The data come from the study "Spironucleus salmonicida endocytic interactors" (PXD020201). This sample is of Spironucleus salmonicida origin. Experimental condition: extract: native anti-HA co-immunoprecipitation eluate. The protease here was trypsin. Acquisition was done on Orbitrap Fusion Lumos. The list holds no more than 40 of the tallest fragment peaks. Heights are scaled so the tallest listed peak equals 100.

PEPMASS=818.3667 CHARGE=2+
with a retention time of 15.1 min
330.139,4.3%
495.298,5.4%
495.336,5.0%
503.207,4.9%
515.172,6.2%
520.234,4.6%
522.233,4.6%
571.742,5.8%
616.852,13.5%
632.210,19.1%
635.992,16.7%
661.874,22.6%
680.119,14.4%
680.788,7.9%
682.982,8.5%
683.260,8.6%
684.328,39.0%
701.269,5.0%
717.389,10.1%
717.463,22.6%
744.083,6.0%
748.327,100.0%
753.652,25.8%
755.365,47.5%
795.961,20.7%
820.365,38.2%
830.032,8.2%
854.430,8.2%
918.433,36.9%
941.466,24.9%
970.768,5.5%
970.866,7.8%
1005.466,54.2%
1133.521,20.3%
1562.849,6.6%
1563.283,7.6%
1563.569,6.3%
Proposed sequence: VSDSNQSVAPEEM(+15.99)AR
ID confidence: 90%
Chemical formula: C64H106N20O28S
Calculated mass: 1634.7206 Da
Mass error: -1.1 ppm
Bond coverage: 5 of 14
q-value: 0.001
Source protein: Nucleolar GTP-binding protein 1 (SS50377_13320, V6M061)
Location: 616-630
Taxon: Spironucleus salmonicida
Stretches of unproven order: V1-N5, V8-A9, P10-E11, E12-R15
Fragment ions: 748.33 is y6, 1005.47 is y9, 755.37 is y7-CH4SO, 684.33 is y6-CH4SO, 918.43 is y8, 941.47 is y9-CH4SO, 1133.52 is y10, 854.43 is y8-CH4SO, 701.27 is b7-NH3, 503.21 is b5, 522.23 is y4, 330.14 is internal SNQ